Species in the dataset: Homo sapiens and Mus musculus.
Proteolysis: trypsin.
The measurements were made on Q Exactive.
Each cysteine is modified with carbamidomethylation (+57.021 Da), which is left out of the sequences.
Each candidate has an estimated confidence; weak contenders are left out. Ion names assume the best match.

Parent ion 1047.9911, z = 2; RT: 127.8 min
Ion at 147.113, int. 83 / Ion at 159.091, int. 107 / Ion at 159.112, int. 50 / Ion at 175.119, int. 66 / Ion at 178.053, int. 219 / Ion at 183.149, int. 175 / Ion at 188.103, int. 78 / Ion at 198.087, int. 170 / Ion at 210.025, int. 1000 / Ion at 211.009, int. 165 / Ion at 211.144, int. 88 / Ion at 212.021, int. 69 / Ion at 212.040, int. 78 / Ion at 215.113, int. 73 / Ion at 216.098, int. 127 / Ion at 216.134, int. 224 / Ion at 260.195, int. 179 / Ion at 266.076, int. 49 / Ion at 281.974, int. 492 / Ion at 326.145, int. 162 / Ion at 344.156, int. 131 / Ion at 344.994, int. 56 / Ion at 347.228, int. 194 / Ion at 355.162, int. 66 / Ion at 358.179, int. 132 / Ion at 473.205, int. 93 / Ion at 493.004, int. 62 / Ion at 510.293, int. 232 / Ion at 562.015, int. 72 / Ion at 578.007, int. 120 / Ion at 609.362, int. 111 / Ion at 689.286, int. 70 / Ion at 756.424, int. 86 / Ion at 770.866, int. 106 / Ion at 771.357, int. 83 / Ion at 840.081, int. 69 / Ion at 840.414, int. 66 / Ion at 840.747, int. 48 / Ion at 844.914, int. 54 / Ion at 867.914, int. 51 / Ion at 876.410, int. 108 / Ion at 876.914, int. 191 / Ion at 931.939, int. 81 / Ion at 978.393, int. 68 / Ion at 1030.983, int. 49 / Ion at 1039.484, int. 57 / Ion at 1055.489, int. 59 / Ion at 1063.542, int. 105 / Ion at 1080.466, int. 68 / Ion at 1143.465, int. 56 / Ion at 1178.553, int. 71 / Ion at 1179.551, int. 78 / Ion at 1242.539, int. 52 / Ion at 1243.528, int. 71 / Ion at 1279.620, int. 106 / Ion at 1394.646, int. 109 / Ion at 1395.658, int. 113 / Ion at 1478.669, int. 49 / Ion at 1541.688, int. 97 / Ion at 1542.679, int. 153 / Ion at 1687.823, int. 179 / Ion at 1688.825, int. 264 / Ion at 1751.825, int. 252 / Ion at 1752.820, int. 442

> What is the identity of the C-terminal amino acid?
Leucine or isoleucine, i.e. L/I.

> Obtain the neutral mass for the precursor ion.
The calculation (m/z − 1.00728) × 2 returns 2093.968 Da.

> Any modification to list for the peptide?
Affirmative: oxidation on M6.

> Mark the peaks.
* 260.195 = y2 +KL
* 347.228 = y3 +S
* 510.293 = y4 +Y
* 609.362 = y5 +V
* 756.424 = y6 +F
* 1063.542 = y9 +GSY
* 1178.553 = y10 +D
* 1279.620 = y11 +T
* 1394.646 = y12 +D
* 1541.688 = y13 +M[Oxidation]
* 771.357 = y13^2+
* 1751.825 = y15 +PI
* 876.410 = y15^2+
* 216.098 = b2 +NT
* 344.156 = b3 +Q
* 1687.823 = y15-64
* 867.914 = y15-17^2+
* 931.939 = y16-17^2+
* 198.087 = b2-18
* 326.145 = b3-18
* 188.103 = a2
* 1039.484 = precursor-17^2+
* 358.179 = int(PIM[Oxidation])
* 473.205 = int(PIM[Oxidation]D)
* 689.286 = int(PIM[Oxidation]DTD)
* 876.914 = y15^2+ isotope
* 1179.551 = y10 isotope
* 1395.658 = y12 isotope
* 1542.679 = y13 isotope
* 1688.825 = y15-64 isotope
* 1752.820 = y15 isotope

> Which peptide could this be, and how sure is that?
NTQPIM[Oxidation]DTDGSYFVYSKL
Confidence: confident

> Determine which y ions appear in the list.
y2, y3, y4, y5, y6, y9, y10, y11, y12, y13 and y15.

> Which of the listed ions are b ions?
b2 and b3.